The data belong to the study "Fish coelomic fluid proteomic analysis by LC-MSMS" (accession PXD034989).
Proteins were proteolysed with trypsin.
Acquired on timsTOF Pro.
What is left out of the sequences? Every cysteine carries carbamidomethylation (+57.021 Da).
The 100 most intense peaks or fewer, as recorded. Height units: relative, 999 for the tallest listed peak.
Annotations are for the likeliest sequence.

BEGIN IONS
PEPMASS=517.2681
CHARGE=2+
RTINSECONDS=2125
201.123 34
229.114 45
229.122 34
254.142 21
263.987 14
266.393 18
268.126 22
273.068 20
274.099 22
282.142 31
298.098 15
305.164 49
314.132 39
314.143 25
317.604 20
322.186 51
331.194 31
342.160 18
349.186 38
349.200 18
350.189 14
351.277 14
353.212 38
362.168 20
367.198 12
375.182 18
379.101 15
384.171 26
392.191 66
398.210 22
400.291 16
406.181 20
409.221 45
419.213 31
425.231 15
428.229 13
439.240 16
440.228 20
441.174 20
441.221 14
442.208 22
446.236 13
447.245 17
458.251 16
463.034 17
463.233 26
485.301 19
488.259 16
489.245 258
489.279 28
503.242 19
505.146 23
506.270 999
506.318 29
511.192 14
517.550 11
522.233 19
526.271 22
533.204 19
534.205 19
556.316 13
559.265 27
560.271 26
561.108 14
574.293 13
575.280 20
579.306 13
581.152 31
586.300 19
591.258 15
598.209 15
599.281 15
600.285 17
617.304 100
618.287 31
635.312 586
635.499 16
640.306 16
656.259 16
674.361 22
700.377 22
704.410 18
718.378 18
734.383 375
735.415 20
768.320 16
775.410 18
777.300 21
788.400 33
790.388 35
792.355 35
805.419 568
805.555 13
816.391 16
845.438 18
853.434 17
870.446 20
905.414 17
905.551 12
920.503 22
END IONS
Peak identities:
  322.186 y2
  409.221 y3
  506.270 y4
  635.312 y5
  734.383 y6
  805.419 y7
  229.122 b2
  305.164 y2-NH3
  392.191 y3-NH3
  488.259 y4-H2O
  489.245 y4-NH3
  617.304 y5-H2O
  618.287 y5-NH3
  788.400 y7-NH3
  282.142 b3-H2O
  201.123 a2
  314.132 internal EPS
Ranked matches:
1. EVAVEPSFR (very high)
Elemental formula: C46H72N12O15 | Explained intensity: 67%